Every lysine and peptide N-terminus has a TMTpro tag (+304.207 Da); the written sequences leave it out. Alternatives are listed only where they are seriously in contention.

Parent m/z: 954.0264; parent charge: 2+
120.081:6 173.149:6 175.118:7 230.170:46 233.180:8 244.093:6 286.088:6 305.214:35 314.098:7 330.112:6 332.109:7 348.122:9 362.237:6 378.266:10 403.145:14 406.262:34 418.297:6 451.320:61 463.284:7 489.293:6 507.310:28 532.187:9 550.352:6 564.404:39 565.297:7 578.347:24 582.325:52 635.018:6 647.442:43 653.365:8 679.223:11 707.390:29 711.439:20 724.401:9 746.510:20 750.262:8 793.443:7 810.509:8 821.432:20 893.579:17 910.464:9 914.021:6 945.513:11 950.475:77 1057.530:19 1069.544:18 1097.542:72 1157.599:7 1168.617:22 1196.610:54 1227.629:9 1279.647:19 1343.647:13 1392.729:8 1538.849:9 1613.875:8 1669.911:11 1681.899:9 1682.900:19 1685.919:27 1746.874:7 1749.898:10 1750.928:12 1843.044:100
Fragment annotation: 120.081 is F immonium, 244.093 is int. EN, 305.214 is tag ion, 378.266 is a_1, 406.262 is b_1, 451.320 is y_1, 507.310 is b_2, 550.352 is a_3, 564.404 is y_2, 578.347 is b_3, 647.442 is y_3-CH4SO, 707.390 is b_4, 711.439 is y_3, 746.510 is y_4-CH4SO, 793.443 is a_5, 810.509 is y_4, 821.432 is b_5, 893.579 is y_5-CH4SO, 945.513 is precursor-NH3++, 950.475 is b_6, 1069.544 is a_7, 1097.542 is b_7, 1168.617 is a_8, 1196.610 is b_8, 1279.647 is b_9-CH4SO, 1343.647 is b_9, 1392.729 is b_10-CH4SO
What it could be:
1) TTAENEFVM[Oxidation]LK | 99%
Chemical formula: C72[13C]14H141N15[15N]4O26S
Monoisotopic mass: 1906.0367 Da
Precursor mass error: +0.8 ppm
Bonds covered: 10 of 10
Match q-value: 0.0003
Observed mass: 1906.038 Da
Order not shown by the fragments: none

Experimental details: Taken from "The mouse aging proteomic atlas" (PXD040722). The material is from Mus musculus. Recorded for this sample: strain: C57BL/6J; genotype: wild type; mixed in run: ages 6, 15, 24 and 30 months. The proteins had been digested by trypsin. Mass spectrometer used: Orbitrap Fusion Lumos.